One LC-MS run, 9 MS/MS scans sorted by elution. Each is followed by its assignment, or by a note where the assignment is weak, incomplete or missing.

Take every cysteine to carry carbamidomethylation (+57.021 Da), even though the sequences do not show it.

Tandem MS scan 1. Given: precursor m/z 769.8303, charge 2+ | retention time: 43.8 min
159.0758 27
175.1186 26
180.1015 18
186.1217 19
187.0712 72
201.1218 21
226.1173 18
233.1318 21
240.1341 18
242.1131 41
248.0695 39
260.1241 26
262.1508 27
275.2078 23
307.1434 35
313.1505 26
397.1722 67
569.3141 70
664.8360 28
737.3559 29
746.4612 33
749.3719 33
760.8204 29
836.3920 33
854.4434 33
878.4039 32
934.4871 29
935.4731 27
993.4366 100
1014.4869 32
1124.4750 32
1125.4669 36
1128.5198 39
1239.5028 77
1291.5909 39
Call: not identified

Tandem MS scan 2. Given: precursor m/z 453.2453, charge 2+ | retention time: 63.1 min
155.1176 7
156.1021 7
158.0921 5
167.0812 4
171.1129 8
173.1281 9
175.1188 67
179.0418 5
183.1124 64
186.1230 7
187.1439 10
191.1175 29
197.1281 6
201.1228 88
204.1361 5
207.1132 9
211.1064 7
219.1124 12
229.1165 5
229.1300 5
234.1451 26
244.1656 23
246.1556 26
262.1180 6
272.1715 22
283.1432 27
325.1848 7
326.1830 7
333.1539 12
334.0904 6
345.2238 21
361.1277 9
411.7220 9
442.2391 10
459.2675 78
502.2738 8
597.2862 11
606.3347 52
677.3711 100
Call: EVAFNVAR [confident]
Elemental formula: C40H64N12O12; Share of listed intensity explained: 65%; Bond coverage: 6 of 7; Order not shown by the fragments: E1-V2
Marked peaks:
m/z 677.3711: y6
m/z 201.1228: a2
m/z 459.2675: y4
m/z 175.1188: y1
m/z 606.3347: y5
m/z 191.1175: int AF-CO
m/z 246.1556: y2
m/z 345.2238: y3
m/z 333.1539: int AFN
m/z 219.1124: int AF
m/z 442.2391: y4-NH3
m/z 171.1129: int VA
m/z 211.1064: b2-H2O
m/z 262.1180: int FN
m/z 229.1300: y2-NH3
m/z 229.1165: b2
m/z 158.0921: y1-NH3

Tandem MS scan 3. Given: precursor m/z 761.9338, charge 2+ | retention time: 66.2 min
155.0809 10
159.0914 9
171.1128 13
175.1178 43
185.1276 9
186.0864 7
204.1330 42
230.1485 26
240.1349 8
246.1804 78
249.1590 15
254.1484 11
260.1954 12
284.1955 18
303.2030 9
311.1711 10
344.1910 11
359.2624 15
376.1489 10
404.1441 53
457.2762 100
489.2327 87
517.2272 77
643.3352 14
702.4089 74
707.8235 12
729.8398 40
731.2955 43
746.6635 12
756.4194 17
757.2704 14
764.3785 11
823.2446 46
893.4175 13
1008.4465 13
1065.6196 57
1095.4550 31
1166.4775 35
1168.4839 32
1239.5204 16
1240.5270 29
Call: TKNNPVLIGEPGVGK [fairly confident]
Elemental formula: C67H115N19O21; Share of listed intensity explained: 33%; Bond coverage: 8 of 14; Order not shown by the fragments: T1-K2, P5-L7, G9-E10, P11-G12, G14-K15
Marked peaks:
m/z 457.2762: y5
m/z 702.4089: y14-H2O^2+
m/z 1065.6196: y11
m/z 204.1330: y2
m/z 230.1485: b2
m/z 284.1955: int LIG
m/z 756.4194: y8
m/z 643.3352: y7
m/z 254.1484: int PGV
m/z 344.1910: b3
m/z 311.1711: int NPV
m/z 303.2030: y3

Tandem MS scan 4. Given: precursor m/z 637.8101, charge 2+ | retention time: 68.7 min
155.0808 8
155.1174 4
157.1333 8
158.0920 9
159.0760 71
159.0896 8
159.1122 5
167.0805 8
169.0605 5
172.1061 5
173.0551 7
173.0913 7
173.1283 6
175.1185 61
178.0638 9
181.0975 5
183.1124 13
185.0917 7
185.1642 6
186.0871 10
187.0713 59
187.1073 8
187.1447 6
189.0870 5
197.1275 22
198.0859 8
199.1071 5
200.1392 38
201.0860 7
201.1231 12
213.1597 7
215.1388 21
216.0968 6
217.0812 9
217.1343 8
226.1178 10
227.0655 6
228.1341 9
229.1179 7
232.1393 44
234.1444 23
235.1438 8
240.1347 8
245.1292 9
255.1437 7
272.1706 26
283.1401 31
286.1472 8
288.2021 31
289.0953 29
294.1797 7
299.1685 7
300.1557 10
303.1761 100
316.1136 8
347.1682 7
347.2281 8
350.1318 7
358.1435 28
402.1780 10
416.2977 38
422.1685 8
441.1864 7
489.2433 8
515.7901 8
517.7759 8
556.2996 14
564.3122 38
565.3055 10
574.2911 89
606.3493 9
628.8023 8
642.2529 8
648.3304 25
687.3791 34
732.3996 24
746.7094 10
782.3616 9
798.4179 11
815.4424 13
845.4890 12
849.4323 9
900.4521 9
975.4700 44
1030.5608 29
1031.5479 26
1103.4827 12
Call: ADICQLGVDQR [fairly confident]
Elemental formula: C51H87N17O19S; Share of listed intensity explained: 37%; Bond coverage: 7 of 10; Order not shown by the fragments: A1-D2, G7-D9
Marked peaks:
m/z 303.1761: y2
m/z 574.2911: y5
m/z 159.0760: a2
m/z 175.1185: y1
m/z 187.0713: b2
m/z 975.4700: y8
m/z 687.3791: y6
m/z 815.4424: y7
m/z 798.4179: y7-NH3
m/z 402.1780: int ICQ
m/z 300.1557: b3
m/z 158.0920: y1-NH3
m/z 628.8023: precursor-H2O^2+
m/z 286.1472: y2-NH3
m/z 169.0605: b2-H2O

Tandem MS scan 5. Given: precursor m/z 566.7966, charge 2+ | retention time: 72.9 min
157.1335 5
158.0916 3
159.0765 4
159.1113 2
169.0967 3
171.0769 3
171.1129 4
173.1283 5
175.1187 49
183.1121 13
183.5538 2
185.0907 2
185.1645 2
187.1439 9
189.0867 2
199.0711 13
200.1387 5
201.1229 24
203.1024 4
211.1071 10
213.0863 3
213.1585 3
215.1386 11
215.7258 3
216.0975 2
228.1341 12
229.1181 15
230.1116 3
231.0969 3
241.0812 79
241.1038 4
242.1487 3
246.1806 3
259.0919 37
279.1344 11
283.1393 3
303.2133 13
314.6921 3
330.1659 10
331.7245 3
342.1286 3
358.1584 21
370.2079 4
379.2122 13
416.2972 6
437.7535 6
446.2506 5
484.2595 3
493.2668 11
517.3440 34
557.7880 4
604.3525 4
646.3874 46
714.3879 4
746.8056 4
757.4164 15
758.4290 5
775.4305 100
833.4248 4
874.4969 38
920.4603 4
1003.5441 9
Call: EEVEELTRK [fairly confident]
Elemental formula: C47H81N13O19; Share of listed intensity explained: 70%; Bond coverage: 6 of 8; Order not shown by the fragments: L6-T7, R8-K9
Marked peaks:
m/z 775.4305: y6
m/z 241.0812: b2-H2O
m/z 646.3874: y5
m/z 874.4969: y7
m/z 259.0919: b2
m/z 517.3440: y4
m/z 201.1229: int EV-CO
m/z 358.1584: b3
m/z 757.4164: y6-H2O
m/z 229.1181: int EV
m/z 303.2133: y2
m/z 379.2122: y6-H2O^2+
m/z 215.1386: int LT
m/z 493.2668: y8-H2O^2+
m/z 330.1659: a3
m/z 211.1071: int EV-H2O
m/z 187.1439: int LT-CO
m/z 1003.5441: y8
m/z 437.7535: y7^2+
m/z 557.7880: precursor-H2O^2+
m/z 231.0969: a2
m/z 314.6921: y5-H2O^2+

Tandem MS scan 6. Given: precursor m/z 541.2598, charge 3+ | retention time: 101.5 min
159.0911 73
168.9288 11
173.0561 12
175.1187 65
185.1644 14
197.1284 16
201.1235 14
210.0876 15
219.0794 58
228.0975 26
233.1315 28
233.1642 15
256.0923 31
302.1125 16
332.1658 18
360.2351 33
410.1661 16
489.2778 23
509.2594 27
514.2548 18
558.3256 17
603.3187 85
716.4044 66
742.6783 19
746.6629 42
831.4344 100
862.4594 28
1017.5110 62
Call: DGTAM(+15.99)LWDLNEGKR [confident]
Elemental formula: C68H108N20O24S; Share of listed intensity explained: 70%; Bond coverage: 8 of 13; Order not shown by the fragments: D1-G2, T3-L6, G12-K13
Marked peaks:
m/z 831.4344: y7
m/z 603.3187: y5
m/z 159.0911: Imm-W
m/z 716.4044: y6
m/z 175.1187: y1
m/z 1017.5110: y8
m/z 219.0794: int AM(+15.99)
m/z 360.2351: y3
m/z 256.0923: b3-H2O
m/z 509.2594: y8^2+
m/z 489.2778: y4
m/z 332.1658: int AM(+15.99)L
m/z 302.1125: int WD
m/z 173.0561: b2

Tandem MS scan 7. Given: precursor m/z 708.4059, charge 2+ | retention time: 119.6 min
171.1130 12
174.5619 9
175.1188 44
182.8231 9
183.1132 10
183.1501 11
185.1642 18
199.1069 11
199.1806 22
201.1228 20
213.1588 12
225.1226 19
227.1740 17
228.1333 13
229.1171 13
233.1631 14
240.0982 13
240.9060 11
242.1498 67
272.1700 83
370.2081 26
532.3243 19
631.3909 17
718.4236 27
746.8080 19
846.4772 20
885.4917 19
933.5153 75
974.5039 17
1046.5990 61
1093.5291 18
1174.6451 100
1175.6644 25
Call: none found

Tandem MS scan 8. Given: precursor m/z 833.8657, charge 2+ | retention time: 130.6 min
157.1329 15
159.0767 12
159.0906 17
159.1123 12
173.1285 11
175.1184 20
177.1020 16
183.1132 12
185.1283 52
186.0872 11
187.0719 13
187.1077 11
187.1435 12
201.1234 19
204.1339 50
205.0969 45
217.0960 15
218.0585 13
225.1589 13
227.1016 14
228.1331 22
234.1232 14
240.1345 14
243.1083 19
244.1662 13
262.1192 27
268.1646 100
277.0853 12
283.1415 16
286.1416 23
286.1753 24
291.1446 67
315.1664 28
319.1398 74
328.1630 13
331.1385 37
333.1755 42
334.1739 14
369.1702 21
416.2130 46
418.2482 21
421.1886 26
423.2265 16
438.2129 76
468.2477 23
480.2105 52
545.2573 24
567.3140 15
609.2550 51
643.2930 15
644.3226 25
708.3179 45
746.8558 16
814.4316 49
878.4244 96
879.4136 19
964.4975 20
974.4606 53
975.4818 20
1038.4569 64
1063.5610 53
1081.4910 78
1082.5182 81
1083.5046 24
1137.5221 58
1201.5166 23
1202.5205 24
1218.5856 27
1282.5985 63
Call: no confident match

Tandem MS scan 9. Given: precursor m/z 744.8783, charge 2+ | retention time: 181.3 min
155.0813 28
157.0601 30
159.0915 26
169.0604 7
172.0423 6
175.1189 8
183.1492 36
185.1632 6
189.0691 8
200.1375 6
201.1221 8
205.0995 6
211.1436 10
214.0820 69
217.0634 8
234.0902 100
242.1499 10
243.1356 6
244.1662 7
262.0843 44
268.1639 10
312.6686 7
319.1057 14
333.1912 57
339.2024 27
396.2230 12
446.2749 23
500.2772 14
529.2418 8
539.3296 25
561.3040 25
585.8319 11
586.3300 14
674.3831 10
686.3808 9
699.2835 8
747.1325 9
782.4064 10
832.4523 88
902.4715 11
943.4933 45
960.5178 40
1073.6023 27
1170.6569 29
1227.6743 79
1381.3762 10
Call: no reliable match

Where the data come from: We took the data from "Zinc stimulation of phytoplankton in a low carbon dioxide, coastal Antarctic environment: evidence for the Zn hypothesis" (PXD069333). enzyme=trypsin. Data were collected on Orbitrap Fusion.